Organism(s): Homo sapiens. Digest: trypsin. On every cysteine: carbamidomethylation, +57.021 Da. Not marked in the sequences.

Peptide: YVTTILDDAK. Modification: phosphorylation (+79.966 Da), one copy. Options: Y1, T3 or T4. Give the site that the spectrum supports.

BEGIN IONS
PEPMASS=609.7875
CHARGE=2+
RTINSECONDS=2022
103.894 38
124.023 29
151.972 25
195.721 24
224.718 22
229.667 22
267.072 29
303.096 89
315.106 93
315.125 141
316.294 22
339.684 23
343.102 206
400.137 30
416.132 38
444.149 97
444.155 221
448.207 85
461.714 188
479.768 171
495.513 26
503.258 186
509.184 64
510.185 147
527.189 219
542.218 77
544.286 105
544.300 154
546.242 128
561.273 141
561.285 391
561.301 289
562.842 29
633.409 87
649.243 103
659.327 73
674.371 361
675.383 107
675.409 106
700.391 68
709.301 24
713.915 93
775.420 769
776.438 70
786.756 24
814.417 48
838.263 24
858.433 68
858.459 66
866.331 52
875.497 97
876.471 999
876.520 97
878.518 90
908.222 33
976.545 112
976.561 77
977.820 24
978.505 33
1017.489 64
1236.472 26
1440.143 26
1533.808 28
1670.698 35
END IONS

The peptide is Y[Phospho]VTTILDDAK, with the modification on Y1. A fit to b2 at 343.102 and y8 at 876.471 is obtained with Y1 and not with T3. Agreement with b3 at 444.155, y7 at 775.420 and y8 at 876.471 is found for Y1 but not for T4.

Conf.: 0.99
Fragment annotation: 876.471: y8 | 775.420: y7 | 561.285: y5 | 674.371: y6 | 444.155: b3 | 527.189: b4-H2O | 343.102: b2 | 479.768: y9-NH3 2+ | 315.106: a2 | 448.207: y4 | 858.459: y8-H2O